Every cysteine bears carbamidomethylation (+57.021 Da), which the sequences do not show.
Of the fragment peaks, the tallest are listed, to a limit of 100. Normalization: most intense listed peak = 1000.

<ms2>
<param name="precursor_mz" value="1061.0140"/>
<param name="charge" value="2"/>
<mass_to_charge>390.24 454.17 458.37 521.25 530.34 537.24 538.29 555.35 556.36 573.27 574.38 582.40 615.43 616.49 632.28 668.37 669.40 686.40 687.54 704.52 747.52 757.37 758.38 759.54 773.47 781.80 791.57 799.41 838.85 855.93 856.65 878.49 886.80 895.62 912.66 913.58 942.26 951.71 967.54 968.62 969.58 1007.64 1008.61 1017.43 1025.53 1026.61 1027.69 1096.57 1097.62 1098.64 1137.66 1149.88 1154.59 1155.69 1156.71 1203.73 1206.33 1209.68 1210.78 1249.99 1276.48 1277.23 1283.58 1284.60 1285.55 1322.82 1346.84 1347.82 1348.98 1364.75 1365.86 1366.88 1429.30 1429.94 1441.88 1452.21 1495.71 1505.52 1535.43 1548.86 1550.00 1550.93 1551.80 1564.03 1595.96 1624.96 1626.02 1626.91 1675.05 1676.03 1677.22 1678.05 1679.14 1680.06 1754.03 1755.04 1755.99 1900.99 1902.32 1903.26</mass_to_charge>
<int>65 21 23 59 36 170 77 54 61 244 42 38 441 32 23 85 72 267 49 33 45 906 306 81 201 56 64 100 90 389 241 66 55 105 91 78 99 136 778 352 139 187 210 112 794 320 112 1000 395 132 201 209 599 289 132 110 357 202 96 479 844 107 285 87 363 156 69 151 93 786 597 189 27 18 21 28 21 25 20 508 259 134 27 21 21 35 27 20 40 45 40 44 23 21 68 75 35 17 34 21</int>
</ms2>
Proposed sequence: (carb)-TNGKEPELLEPIPYEFMA - 60% or TNGK(carb)EPELLEPIPYEFMA - 20% or other - 20%
The fragments leave the site open.
Explained peaks for the leading candidate:
| m/z | ion |
|---|---|
| 555.35 | b5-H2O |
| 556.36 | b5-NH3 |
| 573.27 | b5 |
| 574.38 | b5 M+1 |
| 757.37 | y6 |
| 758.38 | y6 M+1 |
| 799.41 | b7 |
| 912.66 | b8 |
| 967.54 | y8 |
| 968.62 | y8 M+1 |
| 1007.64 | b9-H2O or b17-H2O++ |
| 1008.61 | b9-NH3 |
| 1025.53 | b9 |
| 1026.61 | b9 M+1 |
| 1096.57 | y9 |
| 1097.62 | y9 M+1 |
| 1137.66 | b10-NH3 |
| 1154.59 | b10 |
| 1155.69 | b10 M+1 |
| 1209.68 | y10 |
| 1210.78 | y10 M+1 |
| 1322.82 | y11 |
| 1346.84 | b12-H2O |
| 1364.75 | b12 |
| 1365.86 | b12 M+1 |
| 1548.86 | y13 |
| 1550.00 | y13 M+1 |
| 1624.96 | b14 |
| 1626.02 | b14 M+1 |
| 1754.03 | b15 |
| 1755.04 | b15 M+1 |
| 1900.99 | b16 |

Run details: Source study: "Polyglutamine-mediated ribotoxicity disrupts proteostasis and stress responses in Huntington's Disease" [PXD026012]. Species in the dataset: Homo sapiens and Mus musculus. Conditions of this sample: method: CID, ion trap MS/MS peak list (MaxQuant). Proteolysis was carried out with trypsin. Low-resolution MS/MS; allow 0.5 m/z on fragment masses.